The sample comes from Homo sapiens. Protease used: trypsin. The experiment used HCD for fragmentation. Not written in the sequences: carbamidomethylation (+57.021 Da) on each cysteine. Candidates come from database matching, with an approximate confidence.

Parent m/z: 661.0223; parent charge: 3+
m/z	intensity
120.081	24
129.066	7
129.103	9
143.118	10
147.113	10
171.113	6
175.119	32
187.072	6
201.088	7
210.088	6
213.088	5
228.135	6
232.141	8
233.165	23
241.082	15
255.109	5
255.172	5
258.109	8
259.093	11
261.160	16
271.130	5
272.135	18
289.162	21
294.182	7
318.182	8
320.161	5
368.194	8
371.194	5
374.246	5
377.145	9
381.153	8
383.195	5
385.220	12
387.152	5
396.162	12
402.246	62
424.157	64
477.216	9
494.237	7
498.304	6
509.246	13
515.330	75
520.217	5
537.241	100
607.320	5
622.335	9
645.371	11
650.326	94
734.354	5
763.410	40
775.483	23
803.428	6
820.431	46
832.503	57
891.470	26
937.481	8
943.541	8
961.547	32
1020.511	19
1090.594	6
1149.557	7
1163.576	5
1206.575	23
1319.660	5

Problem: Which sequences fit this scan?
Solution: {"[Carbamyl]-DQHLLLGAEEGIFILNR": "99%"}

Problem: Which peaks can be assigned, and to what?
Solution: 537.24 is b4, 650.33 is b5, 515.33 is y4, 424.16 is b3, 402.25 is y3, 832.50 is y7, 820.43 is b7, 763.41 is b6, 961.55 is y8, 175.12 is y1, 891.47 is b8, 120.08 is immonium F, 233.17 is int IF-28, 775.48 is y6, 1206.58 is b11, 289.16 is y2, 1020.51 is b9, 272.14 is y2-17, 261.16 is int IF, 241.08 is int EE-18, 509.25 is a4, 385.22 is y3-17, 396.16 is a3, 645.37 is y5-17, 259.09 is int EE, 143.12 is int LG-28, 622.34 is a5, 943.54 is y8-18, 258.11 is int GAE, 318.18 is int GIF, 201.09 is int AE, 1149.56 is b10, 129.07 is int GA, 1090.59 is y9, 228.14 is int LN, 171.11 is int LG, 498.30 is y4-17, 187.07 is int EG, 374.25 is int IFI, 387.15 is int GAEE, 520.22 is b4-17, 1319.66 is b12, 371.19 is int LGAE

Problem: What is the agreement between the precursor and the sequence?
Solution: We calculate m/z 661.0216, so the error is +1.1 ppm.

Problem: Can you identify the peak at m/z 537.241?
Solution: You are looking at b4 at m/z 537.241, which corresponds to the first 4 residues (DQHL), charge 1+.

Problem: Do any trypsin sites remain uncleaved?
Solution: None were missed.

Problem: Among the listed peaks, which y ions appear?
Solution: y1, y2, y3, y4, y6, y7, y8 and y9.